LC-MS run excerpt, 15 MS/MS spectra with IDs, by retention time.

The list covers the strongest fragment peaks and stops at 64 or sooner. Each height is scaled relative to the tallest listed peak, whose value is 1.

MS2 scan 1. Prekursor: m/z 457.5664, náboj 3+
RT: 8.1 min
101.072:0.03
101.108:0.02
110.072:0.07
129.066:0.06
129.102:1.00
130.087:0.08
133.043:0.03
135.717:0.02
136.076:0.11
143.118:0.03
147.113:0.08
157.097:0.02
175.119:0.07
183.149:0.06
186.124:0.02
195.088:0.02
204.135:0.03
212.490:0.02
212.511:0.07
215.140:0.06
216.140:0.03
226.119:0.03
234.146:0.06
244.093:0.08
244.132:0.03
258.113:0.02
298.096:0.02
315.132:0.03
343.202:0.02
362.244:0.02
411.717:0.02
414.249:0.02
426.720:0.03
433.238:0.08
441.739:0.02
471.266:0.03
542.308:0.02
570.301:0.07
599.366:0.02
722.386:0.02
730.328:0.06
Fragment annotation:
129.10 y1-18
130.09 y1-17
433.24 y5
147.11 y1
110.07 H immonium
570.30 y6
730.33 y7
133.04 C(cam) immonium
204.14 y2
101.11 a1
186.12 y2-18
Proposed peptide: KVGADAVC[+57.0215]HGATGK (confidence 0.90)

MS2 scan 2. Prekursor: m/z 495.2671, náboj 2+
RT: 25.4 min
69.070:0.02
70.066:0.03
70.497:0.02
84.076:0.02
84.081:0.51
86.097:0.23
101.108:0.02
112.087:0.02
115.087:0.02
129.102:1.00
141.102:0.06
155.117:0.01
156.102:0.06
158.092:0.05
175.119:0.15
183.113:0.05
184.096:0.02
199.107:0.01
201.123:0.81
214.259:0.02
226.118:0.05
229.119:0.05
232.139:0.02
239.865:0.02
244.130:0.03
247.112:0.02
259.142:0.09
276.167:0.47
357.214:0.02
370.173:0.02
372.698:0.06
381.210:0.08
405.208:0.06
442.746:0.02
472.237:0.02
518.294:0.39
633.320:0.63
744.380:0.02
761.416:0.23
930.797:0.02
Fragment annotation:
201.12 a2
633.32 y5
84.08 K-17 immonium
276.17 y2
518.29 y4
86.10 L/I immonium
761.42 y6
175.12 y1
259.14 y2-17
381.21 y6^2+
372.70 y6-17^2+
405.21 y3
158.09 y1-17
229.12 b2
244.13 int KD
472.24 b4
112.09 R-17 immonium
101.11 K immonium
357.21 b3
Proposed peptide: DLKDLETR (confidence 0.99)

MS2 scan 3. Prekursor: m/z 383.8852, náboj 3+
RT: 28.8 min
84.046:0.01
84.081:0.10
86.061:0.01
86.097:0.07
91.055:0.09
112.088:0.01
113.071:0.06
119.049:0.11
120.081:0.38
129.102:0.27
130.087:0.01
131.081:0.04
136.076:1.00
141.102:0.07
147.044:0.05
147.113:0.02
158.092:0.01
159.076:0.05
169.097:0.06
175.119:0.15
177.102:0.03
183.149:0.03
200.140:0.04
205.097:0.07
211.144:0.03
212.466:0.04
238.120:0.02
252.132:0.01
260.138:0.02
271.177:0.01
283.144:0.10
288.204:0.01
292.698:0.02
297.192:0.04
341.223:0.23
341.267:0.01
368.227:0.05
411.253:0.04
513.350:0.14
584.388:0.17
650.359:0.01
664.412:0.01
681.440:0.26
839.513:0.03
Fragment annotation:
136.08 Y immonium
120.08 F immonium
681.44 y6
341.22 y6^2+
584.39 y5
175.12 y1
513.35 y4
283.14 a2
84.08 K-17 immonium
205.10 int FG
86.10 L/I immonium
141.10 int PA-28
169.10 int PA
368.23 y3-17
159.08 int GT
131.08 int GT-28
200.14 int AK
411.25 y8-18^2+
297.19 int PAK
183.15 int PL-28
177.10 int FG-28
211.14 int PL
839.51 y8
292.70 y5^2+
288.20 y2
158.09 y1-17
664.41 y6-17
112.09 R-17 immonium
271.18 y2-17
Proposed peptide: YFGTPAKPLR (confidence 0.99)

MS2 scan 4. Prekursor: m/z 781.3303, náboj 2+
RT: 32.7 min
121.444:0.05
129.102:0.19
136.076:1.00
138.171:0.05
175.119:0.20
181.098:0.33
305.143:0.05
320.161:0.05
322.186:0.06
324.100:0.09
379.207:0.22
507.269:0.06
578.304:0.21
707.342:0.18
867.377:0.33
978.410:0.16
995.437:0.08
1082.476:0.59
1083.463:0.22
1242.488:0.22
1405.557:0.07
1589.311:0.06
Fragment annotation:
136.08 Y immonium
1082.48 y9
867.38 y7
379.21 y3
1242.49 y10
578.30 y5
175.12 y1
129.10 a2
707.34 y6
978.41 y8-17
324.10 int YC[+57.0215]
995.44 y8
1405.56 y11
507.27 y4
322.19 y2
320.16 b3
Proposed peptide: GVYC[+57.0215]SQC[+57.0215]EAQGFR (confidence 0.99)

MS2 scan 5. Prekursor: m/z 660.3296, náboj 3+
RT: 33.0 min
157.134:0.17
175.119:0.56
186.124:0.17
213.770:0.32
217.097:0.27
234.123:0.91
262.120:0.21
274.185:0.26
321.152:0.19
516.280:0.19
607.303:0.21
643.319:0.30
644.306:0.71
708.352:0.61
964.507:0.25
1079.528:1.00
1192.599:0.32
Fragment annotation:
1079.53 y10
234.12 a2
708.35 y6
175.12 y1
1192.60 y11
964.51 y9
607.30 y5
262.12 b2
186.12 int GK
Proposed peptide: NFGIM[+15.9949]AHIDAGKTTTTER (confidence 0.90)

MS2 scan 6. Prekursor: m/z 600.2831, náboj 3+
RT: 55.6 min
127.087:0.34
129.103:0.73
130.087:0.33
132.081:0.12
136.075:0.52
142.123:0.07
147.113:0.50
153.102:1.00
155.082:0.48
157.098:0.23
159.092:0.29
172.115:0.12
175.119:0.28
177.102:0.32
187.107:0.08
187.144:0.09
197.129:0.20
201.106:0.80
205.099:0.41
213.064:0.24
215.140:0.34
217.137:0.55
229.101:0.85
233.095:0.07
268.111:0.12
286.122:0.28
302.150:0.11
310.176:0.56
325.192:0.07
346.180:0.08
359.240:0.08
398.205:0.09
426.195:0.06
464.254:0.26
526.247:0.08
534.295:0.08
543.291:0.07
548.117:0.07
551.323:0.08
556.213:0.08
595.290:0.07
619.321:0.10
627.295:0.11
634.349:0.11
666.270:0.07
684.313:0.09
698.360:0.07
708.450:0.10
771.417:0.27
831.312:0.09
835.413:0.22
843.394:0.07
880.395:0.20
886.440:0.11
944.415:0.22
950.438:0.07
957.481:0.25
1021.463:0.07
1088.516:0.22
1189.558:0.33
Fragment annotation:
129.10 y1-18
310.18 y2
136.08 Y immonium
147.11 y1
205.10 b2
130.09 y1-17
177.10 a2
286.12 int GPM
771.42 y6-64
957.48 y8-64
835.41 y6
1088.52 y9-64
302.15 b3
886.44 y7-64
627.30 y10^2+
346.18 int MIT
551.32 y4
534.30 y4-17
526.25 int HM[+15.9949]QI
698.36 y5
1021.46 y8
950.44 y7
595.29 y10-64^2+
Proposed peptide: FGPMITMADHM[+15.9949]QIYK (confidence 0.99)

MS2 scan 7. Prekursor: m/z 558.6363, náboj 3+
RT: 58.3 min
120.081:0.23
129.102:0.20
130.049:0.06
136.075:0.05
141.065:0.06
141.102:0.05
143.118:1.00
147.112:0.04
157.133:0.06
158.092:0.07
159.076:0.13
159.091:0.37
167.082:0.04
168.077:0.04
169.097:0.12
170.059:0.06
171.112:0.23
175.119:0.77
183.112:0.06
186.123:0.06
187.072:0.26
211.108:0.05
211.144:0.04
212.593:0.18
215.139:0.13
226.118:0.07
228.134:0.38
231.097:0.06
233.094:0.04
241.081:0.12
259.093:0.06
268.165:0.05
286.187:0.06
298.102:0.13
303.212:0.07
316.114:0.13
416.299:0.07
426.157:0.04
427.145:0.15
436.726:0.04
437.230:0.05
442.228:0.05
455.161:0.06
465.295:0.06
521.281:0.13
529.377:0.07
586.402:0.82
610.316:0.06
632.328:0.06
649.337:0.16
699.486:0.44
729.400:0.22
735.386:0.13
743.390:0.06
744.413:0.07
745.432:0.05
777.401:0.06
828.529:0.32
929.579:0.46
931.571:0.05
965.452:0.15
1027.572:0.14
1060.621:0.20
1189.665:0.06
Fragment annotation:
143.12 a2
586.40 y5
175.12 y1
929.58 y8
699.49 y6
828.53 y7
187.07 int GE
171.11 b2
1060.62 y9
298.10 int GEE-18
159.08 int GE-28
316.11 int GEE
241.08 int EE-18
416.30 y3
529.38 y4
303.21 y2
158.09 y1-17
259.09 int EE
231.10 int TE
1189.67 y10
286.19 y2-17
743.39 y13-18^2+
465.30 y8^2+
233.09 int MT
Proposed peptide: GLQGEEMTEIGLLKR (confidence 0.99)

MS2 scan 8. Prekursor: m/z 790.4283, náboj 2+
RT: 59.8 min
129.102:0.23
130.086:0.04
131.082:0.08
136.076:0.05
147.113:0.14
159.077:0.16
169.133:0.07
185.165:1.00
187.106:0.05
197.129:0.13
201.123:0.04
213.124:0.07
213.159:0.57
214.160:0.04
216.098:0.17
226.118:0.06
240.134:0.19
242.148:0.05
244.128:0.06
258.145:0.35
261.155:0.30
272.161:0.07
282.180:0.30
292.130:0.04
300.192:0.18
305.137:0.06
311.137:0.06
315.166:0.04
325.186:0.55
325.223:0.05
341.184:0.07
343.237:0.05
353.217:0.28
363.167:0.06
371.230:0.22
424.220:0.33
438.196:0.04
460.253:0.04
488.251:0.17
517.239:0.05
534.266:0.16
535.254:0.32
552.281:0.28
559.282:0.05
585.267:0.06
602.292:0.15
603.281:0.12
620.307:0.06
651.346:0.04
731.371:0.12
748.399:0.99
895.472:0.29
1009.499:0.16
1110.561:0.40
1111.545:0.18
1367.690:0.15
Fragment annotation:
185.17 a2
748.40 y6
213.16 b2
325.19 int PVQ
1110.56 y9
258.15 int VSA
424.22 y3
535.25 y4-17
282.18 b3-18
261.16 y2
895.47 y7
353.22 b4-18
552.28 y4
129.10 y1-18
371.23 b4
240.13 int VSA-18
300.19 b3
488.25 int PVQY
216.10 int TN
1009.50 y8
159.08 int SA
534.27 y4-18
602.29 int PVQYN
1367.69 y12
147.11 y1
197.13 int PV
731.37 y6-17
131.08 int SA-28
169.13 int PV-28
272.16 int AVT
244.13 y2-17
363.17 int TNF
187.11 int VS
136.08 Y immonium
315.17 int VTN
651.35 y5
214.16 b2 13C
292.13 int QY
130.09 y1-17
201.12 int VT
Proposed peptide: LVSAVTNFPVQYNK (confidence 0.99)

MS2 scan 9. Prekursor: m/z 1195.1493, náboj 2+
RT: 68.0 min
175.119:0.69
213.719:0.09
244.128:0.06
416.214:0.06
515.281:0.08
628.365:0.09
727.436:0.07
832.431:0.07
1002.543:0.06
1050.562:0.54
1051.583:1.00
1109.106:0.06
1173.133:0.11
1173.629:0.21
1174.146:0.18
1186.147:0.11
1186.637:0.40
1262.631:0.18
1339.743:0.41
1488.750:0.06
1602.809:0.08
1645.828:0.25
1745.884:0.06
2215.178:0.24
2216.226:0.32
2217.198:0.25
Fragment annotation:
1051.58 y18^2+
175.12 y1
1050.56 y9
1339.74 b12
1186.64 p-17^2+
1645.83 y14-17
2217.20 y19
2215.18 b20
1262.63 y11
1186.15 p-18^2+
628.37 b6
515.28 b5
727.44 b7
1109.11 y19^2+
244.13 int DK
416.21 b4
Proposed peptide: TADKVIVPFRPDYVSQLAVDR (confidence 0.90)

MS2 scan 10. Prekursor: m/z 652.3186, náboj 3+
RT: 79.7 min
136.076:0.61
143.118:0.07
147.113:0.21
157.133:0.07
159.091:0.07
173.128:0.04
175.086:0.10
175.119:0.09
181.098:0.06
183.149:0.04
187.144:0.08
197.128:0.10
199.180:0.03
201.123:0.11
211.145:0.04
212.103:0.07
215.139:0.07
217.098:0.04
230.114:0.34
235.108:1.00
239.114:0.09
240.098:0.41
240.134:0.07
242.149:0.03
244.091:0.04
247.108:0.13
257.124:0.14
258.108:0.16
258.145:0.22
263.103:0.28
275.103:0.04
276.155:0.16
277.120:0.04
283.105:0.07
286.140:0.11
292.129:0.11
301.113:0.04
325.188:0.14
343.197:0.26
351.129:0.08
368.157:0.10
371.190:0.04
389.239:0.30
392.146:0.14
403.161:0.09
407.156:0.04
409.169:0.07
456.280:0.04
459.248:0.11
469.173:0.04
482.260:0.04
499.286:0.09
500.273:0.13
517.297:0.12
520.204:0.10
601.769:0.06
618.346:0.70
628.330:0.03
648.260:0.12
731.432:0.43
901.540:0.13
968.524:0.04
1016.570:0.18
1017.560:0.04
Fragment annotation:
235.11 a2
618.35 y5
136.08 Y immonium
731.43 y6
240.10 int EQ-18
230.11 int TQ
389.24 y3
263.10 b2
343.20 int ITQ
258.15 y2-18
147.11 y1
1016.57 y9
258.11 int EQ
276.16 y2
325.19 int ITQ-18
392.15 b3
257.12 int QQ
500.27 y4-17
901.54 y8
648.26 b5
517.30 y4
292.13 int QY
286.14 int DGL
197.13 int IT-18
520.20 b4
499.29 y4-18
187.14 int IT-28
212.10 int TQ-18
215.14 int IT
277.12 int FE
244.09 int QD
407.16 int YQD
456.28 int LITQ
371.19 int QLE
301.11 int QDG
242.15 int QL
Proposed peptide: DFEQQYQDGLITQLEK (confidence 0.99)

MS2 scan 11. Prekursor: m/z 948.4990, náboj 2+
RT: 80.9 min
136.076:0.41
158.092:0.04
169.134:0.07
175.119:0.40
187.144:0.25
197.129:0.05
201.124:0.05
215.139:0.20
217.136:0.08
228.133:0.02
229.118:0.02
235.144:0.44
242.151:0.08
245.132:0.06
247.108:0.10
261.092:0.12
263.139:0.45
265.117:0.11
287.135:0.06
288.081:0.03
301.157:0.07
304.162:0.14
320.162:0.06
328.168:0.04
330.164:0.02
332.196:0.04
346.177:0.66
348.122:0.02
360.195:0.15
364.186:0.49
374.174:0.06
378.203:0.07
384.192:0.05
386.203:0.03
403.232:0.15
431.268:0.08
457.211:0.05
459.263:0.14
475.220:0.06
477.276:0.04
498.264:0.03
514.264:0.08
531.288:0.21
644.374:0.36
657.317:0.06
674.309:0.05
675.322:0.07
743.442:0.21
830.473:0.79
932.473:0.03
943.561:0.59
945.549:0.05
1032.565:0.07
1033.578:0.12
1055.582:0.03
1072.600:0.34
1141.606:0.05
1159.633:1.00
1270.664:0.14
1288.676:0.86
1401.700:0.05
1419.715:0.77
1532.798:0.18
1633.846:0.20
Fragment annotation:
1159.63 y10
1288.68 y11
830.47 y7
1419.72 y12
346.18 b3-18
943.56 y8
364.19 b3
263.14 b2
235.14 a2
136.08 Y immonium
175.12 y1
644.37 y5
1072.60 y9
187.14 int TL-28
743.44 y6
531.29 y4
1633.85 y14
215.14 int TL
1532.80 y13
403.23 y3
459.26 b4-18
1270.66 y11-18
304.16 y2
261.09 int ME
265.12 int YT
247.11 int YT-18
514.26 y4-17
242.15 int LQ
378.20 int YTL
374.17 int LME
245.13 b2-18
475.22 int TLME
287.14 y2-17
1401.70 y12-18
201.12 int IS
197.13 int TL-18
158.09 y1-17
1055.58 y9-17
386.20 y3-17
348.12 int MES
330.16 int SEI
228.13 int QV
229.12 int VE
Proposed peptide: VYTLMESEISVLQVER (confidence 0.90)

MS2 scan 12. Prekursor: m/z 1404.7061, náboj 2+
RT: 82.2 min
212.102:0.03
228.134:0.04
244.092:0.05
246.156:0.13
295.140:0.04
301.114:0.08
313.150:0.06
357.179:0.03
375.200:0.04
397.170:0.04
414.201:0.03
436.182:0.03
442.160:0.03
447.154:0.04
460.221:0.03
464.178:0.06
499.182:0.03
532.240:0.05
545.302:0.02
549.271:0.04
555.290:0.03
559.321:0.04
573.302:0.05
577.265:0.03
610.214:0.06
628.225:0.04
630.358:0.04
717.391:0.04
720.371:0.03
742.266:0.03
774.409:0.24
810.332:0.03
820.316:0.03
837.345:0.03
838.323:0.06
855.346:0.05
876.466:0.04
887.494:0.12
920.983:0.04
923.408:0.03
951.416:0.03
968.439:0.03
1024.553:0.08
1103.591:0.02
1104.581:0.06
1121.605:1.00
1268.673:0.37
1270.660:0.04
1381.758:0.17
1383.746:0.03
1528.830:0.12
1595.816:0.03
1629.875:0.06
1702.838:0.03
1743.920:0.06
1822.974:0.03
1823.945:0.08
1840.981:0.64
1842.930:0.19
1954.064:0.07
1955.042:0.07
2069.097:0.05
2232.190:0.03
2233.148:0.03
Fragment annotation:
1121.61 y11
1840.98 y17
1268.67 y12
774.41 y8
1381.76 y13
246.16 y2
1528.83 y14
887.49 y9
301.11 int NEG
1024.55 y10
1823.95 y17-17
1954.06 y18
1629.88 y15
313.15 int PNT
838.32 b7-17
1743.92 y16
1104.58 y11-17
464.18 int NEGY
244.09 int NE
855.35 b7
2069.10 y19
573.30 int PNTFL
920.98 y17^2+
559.32 y5
228.13 b2
375.20 y3
717.39 y7
549.27 a5
397.17 b4-17
295.14 int PNT-18
630.36 y6
460.22 int PNTF
720.37 int PNTFLF
212.10 int PN
1822.97 y17-18
357.18 b3
951.42 b8-17
968.44 b8
442.16 int YYD
577.27 b5
499.18 int GYYD
837.35 b7-18
414.20 b4
1103.59 y11-18
Proposed peptide: INEGYYDLPNTFLFPHLGSAAIEAR (confidence 0.99)

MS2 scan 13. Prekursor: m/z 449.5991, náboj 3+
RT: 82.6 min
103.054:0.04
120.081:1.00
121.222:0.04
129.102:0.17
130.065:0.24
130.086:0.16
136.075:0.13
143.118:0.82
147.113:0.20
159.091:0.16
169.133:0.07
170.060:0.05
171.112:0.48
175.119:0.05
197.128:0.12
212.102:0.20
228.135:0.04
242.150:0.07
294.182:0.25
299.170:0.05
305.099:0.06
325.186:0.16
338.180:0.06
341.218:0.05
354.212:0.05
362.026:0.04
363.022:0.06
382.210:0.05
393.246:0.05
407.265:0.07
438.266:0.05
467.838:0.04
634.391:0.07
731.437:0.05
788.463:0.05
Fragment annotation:
120.08 F immonium
143.12 a2
171.11 b2
294.18 y2
147.11 y1
212.10 int PN
129.10 y1-18
325.19 int PNL
130.09 y1-17
242.15 int LGA
634.39 y5
407.27 y3
788.46 y7
731.44 y6
382.21 int GPNL
341.22 b4
228.14 int NL
Proposed peptide: AVLGAFGPNLLFK (confidence 0.99)

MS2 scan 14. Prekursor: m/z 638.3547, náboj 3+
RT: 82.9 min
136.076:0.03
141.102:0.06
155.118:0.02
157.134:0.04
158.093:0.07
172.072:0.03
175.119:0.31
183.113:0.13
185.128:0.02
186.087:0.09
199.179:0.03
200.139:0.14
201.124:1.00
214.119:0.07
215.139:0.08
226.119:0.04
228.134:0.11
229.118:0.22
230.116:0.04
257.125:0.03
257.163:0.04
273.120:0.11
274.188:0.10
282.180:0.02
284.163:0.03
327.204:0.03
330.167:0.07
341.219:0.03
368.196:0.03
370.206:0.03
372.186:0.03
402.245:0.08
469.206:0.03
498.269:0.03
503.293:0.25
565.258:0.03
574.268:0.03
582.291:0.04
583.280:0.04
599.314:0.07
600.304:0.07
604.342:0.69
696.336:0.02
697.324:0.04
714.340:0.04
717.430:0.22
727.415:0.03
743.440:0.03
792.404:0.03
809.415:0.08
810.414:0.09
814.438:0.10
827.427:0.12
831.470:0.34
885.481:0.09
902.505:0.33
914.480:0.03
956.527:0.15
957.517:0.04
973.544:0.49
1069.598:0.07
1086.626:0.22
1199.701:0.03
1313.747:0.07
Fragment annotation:
201.12 a2
604.34 y5
973.54 y9
831.47 y7
902.51 y8
175.12 y1
503.29 y4
229.12 b2
717.43 y6
1086.63 y10
200.14 int NL-28
827.43 b8
273.12 int TGN
228.13 int NL
814.44 y7-17
274.19 y2
885.48 y8-17
186.09 int AN
810.41 b8-18 13C
809.42 b8-18
402.25 y3
215.14 int LT
214.12 int NV
330.17 b3
1313.75 y12
600.30 b6
1069.60 y10-17
158.09 y1-17
257.16 y2-17
582.29 b6-18
230.12 int TQ
714.34 b7
157.13 int LA-28
372.19 int TGNV
172.07 int GN
1199.70 y11
257.13 int AAN
341.22 int NLL
370.21 int LAAN
327.20 int VNL
696.34 b7-18
185.13 int LA
Proposed peptide: DLTGNVNLLAANLTTQVR (confidence 0.99)

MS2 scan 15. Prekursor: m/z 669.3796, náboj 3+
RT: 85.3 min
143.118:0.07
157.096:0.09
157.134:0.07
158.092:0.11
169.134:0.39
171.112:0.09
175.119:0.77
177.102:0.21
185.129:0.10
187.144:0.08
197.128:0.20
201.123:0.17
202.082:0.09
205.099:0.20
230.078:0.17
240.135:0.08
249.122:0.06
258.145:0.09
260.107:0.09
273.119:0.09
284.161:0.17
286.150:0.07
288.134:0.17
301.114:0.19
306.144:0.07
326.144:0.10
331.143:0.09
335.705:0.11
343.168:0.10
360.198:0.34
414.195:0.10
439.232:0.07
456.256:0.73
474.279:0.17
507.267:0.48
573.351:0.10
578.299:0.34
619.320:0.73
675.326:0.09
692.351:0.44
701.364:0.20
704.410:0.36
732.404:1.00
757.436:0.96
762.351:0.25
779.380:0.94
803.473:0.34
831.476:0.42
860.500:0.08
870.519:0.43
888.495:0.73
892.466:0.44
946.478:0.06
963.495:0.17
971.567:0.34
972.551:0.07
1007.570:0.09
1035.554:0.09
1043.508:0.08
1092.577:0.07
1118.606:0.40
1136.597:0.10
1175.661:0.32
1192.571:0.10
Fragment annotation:
732.40 b6
757.44 y6
175.12 y1
456.26 b4
619.32 b5
888.50 b8
870.52 y7
831.48 b7
1118.61 b10-18
169.13 int PV-28
704.41 a6
803.47 a7
971.57 y8
1175.66 y10
177.10 int GF-28
197.13 int PV
205.10 int GF
284.16 int SPV
201.12 int LS
474.28 y3
288.13 int GFT-18
158.09 y1-17
335.71 y5^2+
185.13 int AL
573.35 y4
1007.57 a9
157.10 int VG
1035.55 b9
860.50 a8
439.23 b4-17
157.13 int AL-28
306.14 int GFT
249.12 int FT
Proposed peptide: RALDYLVGFTLSPVLWR (confidence 0.99)

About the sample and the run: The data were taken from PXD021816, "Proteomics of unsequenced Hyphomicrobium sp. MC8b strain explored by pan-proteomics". Derived from Hyphomicrobium sp. MC8b. Recorded for this sample: strain: MC8b; material: cells; medium: mineral minimal medium; time: exponential phase; genome: PRJEB40967. Peptides were produced with trypsin as the protease. Source instrument: Q Exactive HF.